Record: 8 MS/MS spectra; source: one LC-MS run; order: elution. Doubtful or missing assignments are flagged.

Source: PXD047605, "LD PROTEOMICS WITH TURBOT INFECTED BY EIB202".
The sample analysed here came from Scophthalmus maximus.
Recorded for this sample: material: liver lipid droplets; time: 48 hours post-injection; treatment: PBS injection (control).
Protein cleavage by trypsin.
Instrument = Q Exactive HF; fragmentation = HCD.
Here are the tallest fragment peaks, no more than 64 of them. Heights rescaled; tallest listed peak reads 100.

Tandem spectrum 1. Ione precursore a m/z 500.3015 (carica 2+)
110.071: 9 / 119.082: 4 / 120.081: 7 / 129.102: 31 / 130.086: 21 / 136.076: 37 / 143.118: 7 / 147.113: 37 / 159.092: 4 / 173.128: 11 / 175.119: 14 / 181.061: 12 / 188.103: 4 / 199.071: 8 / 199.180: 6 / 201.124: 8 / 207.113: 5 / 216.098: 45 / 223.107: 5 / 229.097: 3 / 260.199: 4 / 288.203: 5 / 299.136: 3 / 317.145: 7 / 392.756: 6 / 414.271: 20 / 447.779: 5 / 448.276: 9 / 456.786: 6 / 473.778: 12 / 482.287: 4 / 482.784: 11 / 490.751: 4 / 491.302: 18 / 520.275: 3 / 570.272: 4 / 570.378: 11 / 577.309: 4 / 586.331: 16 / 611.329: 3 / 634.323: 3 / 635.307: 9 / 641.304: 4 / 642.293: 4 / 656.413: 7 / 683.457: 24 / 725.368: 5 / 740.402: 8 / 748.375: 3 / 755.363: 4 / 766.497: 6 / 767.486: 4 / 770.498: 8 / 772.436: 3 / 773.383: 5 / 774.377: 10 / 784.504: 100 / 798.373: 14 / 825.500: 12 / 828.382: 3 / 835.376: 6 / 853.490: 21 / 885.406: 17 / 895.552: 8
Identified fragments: 147.11 -> y1, 260.20 -> y2, 414.27 -> y4, 570.38 -> y5, 683.46 -> y6, 784.50 -> y7, 392.76 -> y7^2, 456.79 -> y8^2, 216.10 -> b2, 317.15 -> b3, 586.33 -> b5, 740.40 -> b7, 853.49 -> b8, 129.10 -> y1-H2O, 130.09 -> y1-NH3, 766.50 -> y7-H2O, 447.78 -> y8-H2O^2, 448.28 -> y8-NH3^2, 199.07 -> b2-NH3, 299.14 -> b3-H2O, 188.10 -> a2, 825.50 -> a8
Candidate peptides:
1) SQTLRPGIK | 99%
Mods: none
Elemental formula: C43H78N14O13
Cleavage: one end was not made by the enzyme

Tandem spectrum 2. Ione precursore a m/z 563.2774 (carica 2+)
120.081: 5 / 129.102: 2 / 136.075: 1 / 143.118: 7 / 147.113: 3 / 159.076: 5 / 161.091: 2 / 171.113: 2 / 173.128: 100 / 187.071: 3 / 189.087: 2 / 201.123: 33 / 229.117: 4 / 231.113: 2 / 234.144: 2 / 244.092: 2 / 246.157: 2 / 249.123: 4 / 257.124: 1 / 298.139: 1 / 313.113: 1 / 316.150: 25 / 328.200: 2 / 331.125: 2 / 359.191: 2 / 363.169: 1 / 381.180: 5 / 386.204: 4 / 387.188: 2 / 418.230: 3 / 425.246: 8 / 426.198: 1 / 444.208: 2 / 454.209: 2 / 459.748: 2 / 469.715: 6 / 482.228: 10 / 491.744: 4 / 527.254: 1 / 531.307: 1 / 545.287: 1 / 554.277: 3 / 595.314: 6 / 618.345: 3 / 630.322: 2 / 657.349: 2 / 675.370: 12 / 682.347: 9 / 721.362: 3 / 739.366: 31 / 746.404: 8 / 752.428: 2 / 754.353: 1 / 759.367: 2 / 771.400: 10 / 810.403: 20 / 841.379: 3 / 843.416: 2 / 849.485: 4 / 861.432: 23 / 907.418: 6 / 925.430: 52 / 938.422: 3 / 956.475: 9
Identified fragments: 147.11 -> y1, 234.14 -> y2, 381.18 -> y3, 482.23 -> y4, 595.31 -> y5, 682.35 -> y6, 739.37 -> y7, 810.40 -> y8, 925.43 -> y9, 201.12 -> b2, 316.15 -> b3, 387.19 -> b4, 444.21 -> b5, 129.10 -> y1-H2O, 363.17 -> y3-H2O, 418.23 -> y4-CH4SO, 618.35 -> y6-CH4SO, 675.37 -> y7-CH4SO, 721.36 -> y7-H2O, 746.40 -> y8-CH4SO, 861.43 -> y9-CH4SO, 907.42 -> y9-H2O, 454.21 -> y9-H2O^2, 298.14 -> b3-H2O, 426.20 -> b5-H2O, 173.13 -> a2, 359.19 -> a4, 554.28 -> precursor-H2O^2, 159.08 -> internal DA-CO, 187.07 -> internal DA, 229.12 -> internal LD, 244.09 -> internal DAG, 331.13 -> internal DAGS
Candidate peptides:
1) SLDAGSLTM(ox)SK | 99%
Mods: oxidation on M9
Elemental formula: C45H80N12O19S
Cleavage: one end was not made by the enzyme

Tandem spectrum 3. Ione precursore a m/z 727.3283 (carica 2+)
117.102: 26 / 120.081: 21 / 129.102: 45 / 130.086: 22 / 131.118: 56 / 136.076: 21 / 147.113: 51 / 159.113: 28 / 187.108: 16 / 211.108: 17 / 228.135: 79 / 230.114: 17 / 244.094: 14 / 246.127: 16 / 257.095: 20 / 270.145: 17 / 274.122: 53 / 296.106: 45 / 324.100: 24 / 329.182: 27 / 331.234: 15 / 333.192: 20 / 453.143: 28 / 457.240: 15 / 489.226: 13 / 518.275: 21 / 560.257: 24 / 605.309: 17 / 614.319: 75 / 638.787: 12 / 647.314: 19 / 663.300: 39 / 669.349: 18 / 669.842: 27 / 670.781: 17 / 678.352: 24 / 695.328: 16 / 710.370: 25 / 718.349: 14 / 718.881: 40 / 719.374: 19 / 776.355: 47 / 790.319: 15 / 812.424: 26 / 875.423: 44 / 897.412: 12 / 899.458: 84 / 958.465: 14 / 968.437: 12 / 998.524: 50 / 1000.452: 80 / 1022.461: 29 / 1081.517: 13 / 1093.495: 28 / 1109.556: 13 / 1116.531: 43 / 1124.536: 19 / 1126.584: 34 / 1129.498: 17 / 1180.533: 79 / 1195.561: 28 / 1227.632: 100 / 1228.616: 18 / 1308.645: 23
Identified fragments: 147.11 -> y1, 333.19 -> y2, 518.28 -> y4, 647.31 -> y5, 776.36 -> y6, 875.42 -> y7, 1022.46 -> y8, 1093.50 -> y9, 1180.53 -> y10, 670.78 -> y11^2, 274.12 -> b2, 129.10 -> y1-H2O, 130.09 -> y1-NH3, 958.47 -> y8-CH4SO, 1116.53 -> y10-CH4SO, 638.79 -> y11-CH4SO^2, 246.13 -> a2, 695.33 -> precursor-CH4SO^2
Candidate peptides:
1) LC(cam)SAM(ox)VEEGQWK | 99%
Mods: carbamidomethylation on C2 and oxidation on M5
Elemental formula: C61H96N16O21S2
Cleavage: one end was not made by the enzyme

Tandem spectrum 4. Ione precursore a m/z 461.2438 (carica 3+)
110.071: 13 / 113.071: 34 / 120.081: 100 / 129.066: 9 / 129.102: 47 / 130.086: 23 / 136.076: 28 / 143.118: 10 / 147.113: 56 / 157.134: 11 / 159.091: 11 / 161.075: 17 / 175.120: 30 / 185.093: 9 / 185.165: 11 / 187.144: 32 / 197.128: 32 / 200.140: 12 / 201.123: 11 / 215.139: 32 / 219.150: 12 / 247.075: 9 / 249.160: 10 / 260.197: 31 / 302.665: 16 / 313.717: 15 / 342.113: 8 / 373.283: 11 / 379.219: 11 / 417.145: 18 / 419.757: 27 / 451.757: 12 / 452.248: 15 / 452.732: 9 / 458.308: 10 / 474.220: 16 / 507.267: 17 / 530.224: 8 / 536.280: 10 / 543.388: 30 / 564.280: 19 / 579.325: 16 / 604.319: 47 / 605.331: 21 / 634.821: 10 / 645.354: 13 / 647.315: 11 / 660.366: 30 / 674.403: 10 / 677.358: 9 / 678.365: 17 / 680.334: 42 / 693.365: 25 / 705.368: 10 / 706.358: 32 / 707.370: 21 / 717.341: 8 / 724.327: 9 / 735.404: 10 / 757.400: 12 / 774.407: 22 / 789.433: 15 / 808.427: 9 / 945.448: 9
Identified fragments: 175.12 -> y1, 507.27 -> y4, 604.32 -> y5, 302.67 -> y5^2, 705.37 -> y6, 634.82 -> y11^2, 564.28 -> b5, 677.36 -> b6, 536.28 -> a5, 110.07 -> immonium H, 120.08 -> immonium F
Candidate peptides:
1) IPTHDLTPGQFR | 99%
Mods: none
Elemental formula: C62H96N18O18
Cleavage: one end was not made by the enzyme

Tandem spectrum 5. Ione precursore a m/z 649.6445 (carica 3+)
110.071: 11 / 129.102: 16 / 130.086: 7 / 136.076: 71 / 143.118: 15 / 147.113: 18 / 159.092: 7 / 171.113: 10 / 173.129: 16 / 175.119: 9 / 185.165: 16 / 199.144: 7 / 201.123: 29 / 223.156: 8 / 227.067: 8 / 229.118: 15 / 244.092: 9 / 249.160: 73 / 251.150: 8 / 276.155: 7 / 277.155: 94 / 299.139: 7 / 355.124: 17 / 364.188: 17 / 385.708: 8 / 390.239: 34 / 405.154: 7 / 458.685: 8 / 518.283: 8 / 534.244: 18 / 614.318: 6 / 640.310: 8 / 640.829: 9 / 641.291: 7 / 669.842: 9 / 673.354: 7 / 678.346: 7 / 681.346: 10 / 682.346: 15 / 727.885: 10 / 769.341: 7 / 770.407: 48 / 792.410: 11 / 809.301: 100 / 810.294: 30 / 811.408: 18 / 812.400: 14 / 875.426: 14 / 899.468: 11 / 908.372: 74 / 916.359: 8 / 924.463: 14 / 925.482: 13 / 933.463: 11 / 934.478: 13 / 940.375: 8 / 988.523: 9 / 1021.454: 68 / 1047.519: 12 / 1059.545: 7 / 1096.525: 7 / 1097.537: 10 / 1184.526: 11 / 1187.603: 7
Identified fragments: 147.11 -> y1, 875.43 -> y7, 1059.55 -> y9, 1187.60 -> y11, 171.11 -> b2, 129.10 -> y1-H2O, 130.09 -> y1-NH3, 143.12 -> a2, 110.07 -> immonium H, 136.08 -> immonium Y
Candidate peptides:
1) VADSQEEGAALDYEALHK as its M+1 isotope | 85%
Mods: none
Elemental formula: C83H128N22O32

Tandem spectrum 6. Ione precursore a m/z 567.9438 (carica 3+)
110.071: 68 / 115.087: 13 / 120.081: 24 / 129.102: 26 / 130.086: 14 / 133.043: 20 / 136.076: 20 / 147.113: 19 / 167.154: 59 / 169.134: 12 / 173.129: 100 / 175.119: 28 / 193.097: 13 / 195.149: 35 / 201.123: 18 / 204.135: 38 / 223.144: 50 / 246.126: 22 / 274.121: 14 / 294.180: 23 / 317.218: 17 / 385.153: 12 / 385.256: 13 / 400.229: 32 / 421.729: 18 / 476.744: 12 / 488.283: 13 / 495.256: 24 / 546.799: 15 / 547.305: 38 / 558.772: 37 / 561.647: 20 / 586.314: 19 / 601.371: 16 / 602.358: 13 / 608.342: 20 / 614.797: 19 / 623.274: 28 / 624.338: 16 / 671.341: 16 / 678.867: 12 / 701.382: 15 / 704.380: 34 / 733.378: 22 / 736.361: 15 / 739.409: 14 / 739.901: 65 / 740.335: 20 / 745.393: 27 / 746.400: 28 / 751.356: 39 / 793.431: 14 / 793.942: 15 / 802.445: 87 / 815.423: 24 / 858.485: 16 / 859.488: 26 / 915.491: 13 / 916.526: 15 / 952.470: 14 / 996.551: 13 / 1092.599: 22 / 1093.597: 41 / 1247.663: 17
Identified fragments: 175.12 -> y1, 385.26 -> y3, 701.38 -> y6, 815.42 -> y7, 952.47 -> y8, 476.74 -> y8^2, 614.80 -> y10^2, 671.34 -> y11^2, 751.36 -> y12^2, 201.12 -> b2, 173.13 -> a2, 110.07 -> immonium H, 120.08 -> immonium F, 133.04 -> immonium C(cam)
Candidate peptides:
1) SIC(cam)IFEHNMGQPLR | 99%
Mods: carbamidomethylation on C3
Elemental formula: C73H116N22O21S2
Cleavage: one end was not made by the enzyme

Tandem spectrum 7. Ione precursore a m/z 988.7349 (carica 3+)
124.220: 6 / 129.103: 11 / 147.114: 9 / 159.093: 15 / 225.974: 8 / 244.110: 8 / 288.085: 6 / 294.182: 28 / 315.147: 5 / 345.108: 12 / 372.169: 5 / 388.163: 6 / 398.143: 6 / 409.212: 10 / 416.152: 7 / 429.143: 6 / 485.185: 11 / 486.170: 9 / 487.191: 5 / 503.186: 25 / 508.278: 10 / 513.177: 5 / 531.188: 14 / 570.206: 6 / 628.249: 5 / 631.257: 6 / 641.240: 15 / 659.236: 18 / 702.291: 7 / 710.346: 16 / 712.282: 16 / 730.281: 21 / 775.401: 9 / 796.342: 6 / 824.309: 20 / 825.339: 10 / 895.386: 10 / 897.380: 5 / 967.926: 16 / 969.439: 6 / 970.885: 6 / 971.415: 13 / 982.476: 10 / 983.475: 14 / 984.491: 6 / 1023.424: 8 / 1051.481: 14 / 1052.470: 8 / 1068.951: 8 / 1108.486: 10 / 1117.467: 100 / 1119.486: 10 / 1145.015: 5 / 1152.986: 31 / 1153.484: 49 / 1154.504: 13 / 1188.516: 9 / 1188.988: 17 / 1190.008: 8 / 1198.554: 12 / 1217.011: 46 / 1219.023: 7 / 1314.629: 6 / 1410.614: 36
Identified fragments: 147.11 -> y1, 294.18 -> y2, 409.21 -> y3, 508.28 -> y4, 710.35 -> y6, 1051.48 -> y9, 1198.55 -> y10, 1410.61 -> y12, 967.93 -> y18^2, 1068.95 -> y20^2, 1117.47 -> y21^2, 1152.99 -> y22^2, 1188.52 -> y23^2, 1217.01 -> y24^2, 288.09 -> b3, 345.11 -> b4, 531.19 -> b5, 659.24 -> b7, 730.28 -> b8, 129.10 -> y1-H2O, 513.18 -> b5-H2O, 570.21 -> b6-H2O, 641.24 -> b7-H2O, 712.28 -> b8-H2O, 702.29 -> a8, 244.11 -> internal GW, 315.15 -> internal WGA, 372.17 -> internal GWGA, 159.09 -> immonium W, 1153.48 -> y22^2 13C
Candidate peptides:
1) DGDGWGAAPSDGSGDAHPDFPEDSDVDFK as its M+1 isotope | 90%
Mods: none
Elemental formula: C126H171N33O51

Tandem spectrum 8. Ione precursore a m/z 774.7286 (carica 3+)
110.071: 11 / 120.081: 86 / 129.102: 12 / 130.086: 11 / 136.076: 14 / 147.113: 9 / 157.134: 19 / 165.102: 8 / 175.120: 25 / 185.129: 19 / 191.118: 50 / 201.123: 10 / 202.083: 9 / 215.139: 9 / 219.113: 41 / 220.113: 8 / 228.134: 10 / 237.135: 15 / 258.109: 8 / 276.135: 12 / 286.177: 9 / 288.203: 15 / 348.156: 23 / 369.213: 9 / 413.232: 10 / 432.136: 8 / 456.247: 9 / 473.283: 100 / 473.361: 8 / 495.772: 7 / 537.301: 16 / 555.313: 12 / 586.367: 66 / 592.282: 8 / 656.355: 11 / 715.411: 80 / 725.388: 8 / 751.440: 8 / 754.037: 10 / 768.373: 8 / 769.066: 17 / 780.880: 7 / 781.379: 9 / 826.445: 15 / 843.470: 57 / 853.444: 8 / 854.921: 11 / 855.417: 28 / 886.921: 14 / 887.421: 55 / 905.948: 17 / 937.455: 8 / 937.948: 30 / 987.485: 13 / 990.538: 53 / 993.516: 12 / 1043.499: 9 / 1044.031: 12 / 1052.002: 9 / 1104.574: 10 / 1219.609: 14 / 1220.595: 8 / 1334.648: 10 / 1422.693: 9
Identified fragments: 175.12 -> y1, 288.20 -> y2, 473.28 -> y4, 586.37 -> y5, 715.41 -> y6, 843.47 -> y7, 990.54 -> y8, 495.77 -> y8^2, 1104.57 -> y9, 1219.61 -> y10, 185.13 -> b2, 286.18 -> b3, 826.45 -> y7-NH3, 413.23 -> y7-H2O^2, 369.21 -> b4-H2O, 456.25 -> b5-H2O, 555.31 -> b6-H2O, 157.13 -> a2, 201.12 -> internal VT, 202.08 -> internal NS, 215.14 -> internal TL, 228.13 -> internal LN, 258.11 -> internal QE, 276.14 -> internal FQ, 432.14 -> internal NSDN(deam), 120.08 -> immonium F
Candidate peptides:
1) LATTSVTLNSDN(deam)NFQEIGQIR | 70%
2) LATTSVTLNSDNN(deam)FQEIGQIR | 15%
3) LATTSVTLNSDNNFQEIGQIR as its M+1 isotope | 10%